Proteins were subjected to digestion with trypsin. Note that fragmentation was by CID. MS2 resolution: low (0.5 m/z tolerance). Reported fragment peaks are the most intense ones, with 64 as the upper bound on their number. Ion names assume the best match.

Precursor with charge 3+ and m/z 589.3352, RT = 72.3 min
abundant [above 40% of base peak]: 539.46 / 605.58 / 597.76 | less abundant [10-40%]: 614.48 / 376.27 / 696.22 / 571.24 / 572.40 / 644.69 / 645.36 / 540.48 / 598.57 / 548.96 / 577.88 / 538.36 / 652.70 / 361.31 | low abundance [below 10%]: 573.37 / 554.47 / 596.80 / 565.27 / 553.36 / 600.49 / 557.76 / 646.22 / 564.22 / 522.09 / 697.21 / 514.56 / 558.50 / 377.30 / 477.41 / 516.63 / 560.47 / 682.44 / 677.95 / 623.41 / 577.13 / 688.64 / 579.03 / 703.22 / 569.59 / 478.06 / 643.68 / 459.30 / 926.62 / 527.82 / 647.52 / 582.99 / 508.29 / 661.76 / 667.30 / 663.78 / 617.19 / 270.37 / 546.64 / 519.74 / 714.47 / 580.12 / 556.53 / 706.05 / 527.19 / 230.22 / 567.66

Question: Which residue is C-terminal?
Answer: Lysine, written K.

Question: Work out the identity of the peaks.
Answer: 376.27 [y1 +K(+229.16)], 539.46 [y2 +Y], 652.70 [y3 +L], 706.05 [y10++], 926.62 [b8], 514.56 [b9++ +T], 614.48 [b11++ +SL], 696.22 [b12++ +Y], 554.47 [y8-H2O++], 623.41 [b5-H2O], 548.96 [b10-H2O++], 605.58 [b11-H2O++], 377.30 [y1 isotope], 540.48 [y2 isotope]

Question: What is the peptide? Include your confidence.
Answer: {"ELIREEGVTSLYK(+229.16)": "strong, 90%"}

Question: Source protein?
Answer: Mitochondrial carnitine/acylcarnitine carrier protein (Slc25a20, Q9Z2Z6), residues 255 to 267.